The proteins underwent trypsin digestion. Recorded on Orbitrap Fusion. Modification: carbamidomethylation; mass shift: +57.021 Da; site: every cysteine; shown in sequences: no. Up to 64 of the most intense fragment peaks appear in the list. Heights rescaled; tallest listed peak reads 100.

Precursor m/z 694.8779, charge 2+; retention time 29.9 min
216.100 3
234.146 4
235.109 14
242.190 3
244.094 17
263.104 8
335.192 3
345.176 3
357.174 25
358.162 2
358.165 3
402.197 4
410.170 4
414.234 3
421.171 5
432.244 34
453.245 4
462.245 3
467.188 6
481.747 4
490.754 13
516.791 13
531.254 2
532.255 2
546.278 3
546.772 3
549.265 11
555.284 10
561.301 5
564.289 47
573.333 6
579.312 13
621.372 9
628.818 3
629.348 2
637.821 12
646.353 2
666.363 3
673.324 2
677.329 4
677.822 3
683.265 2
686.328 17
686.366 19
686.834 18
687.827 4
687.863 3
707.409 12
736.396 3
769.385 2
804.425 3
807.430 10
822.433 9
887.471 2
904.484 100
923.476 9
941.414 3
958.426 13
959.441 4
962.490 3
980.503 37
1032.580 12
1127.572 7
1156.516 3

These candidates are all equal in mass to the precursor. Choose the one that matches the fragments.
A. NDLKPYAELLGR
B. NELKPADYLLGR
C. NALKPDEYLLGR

B fits best.

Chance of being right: 99%
What each peak is: 216.100 [a2], 244.094 [b2], 357.174 [b3], 516.791 [y9^2], 573.333 [y10^2], 579.312 [b10^2], 621.372 [y5], 629.348 [y11-17^2], 686.366 [prec-17^2], 736.396 [y6], 807.430 [y7], 887.471 [y8-17], 904.484 [y8], 1032.580 [y9]